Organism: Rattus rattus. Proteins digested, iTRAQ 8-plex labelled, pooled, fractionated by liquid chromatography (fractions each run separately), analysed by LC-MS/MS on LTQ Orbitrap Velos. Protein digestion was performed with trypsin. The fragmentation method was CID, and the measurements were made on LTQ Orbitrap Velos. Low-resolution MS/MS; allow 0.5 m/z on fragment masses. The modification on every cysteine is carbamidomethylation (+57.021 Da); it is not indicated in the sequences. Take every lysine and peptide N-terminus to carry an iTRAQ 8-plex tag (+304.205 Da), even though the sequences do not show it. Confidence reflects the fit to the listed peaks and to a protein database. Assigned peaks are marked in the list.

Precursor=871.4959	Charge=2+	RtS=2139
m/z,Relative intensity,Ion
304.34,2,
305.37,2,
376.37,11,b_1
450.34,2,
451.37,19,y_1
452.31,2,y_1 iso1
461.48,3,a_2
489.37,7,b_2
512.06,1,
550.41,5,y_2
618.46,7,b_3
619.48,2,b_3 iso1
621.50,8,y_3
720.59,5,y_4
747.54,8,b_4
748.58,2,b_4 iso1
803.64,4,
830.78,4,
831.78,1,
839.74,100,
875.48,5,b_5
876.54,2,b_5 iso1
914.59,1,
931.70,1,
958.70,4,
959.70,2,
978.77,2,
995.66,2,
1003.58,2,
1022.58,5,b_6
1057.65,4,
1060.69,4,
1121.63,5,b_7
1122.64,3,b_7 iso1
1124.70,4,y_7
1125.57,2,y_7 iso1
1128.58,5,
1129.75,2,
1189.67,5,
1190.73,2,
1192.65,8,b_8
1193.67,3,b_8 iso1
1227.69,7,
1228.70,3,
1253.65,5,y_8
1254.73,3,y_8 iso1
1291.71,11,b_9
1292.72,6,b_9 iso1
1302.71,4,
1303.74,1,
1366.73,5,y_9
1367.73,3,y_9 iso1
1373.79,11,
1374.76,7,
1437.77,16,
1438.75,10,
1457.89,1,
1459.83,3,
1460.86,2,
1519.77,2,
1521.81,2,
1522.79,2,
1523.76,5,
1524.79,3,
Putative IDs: {"AIEEQM[Oxidation]VAVK": 0.99}
Elemental formula: C62[13C]14H132N18[15N]2O23S; Calculated mass: 1740.9905 Da; Error: -7.6 ppm; Matched intensity: 39%; Backbone bonds with an ion: 9 of 9; Source protein: RNA cytidine acetyltransferase (Nat10, A6HNS0); Order not fixed by the main ion series: none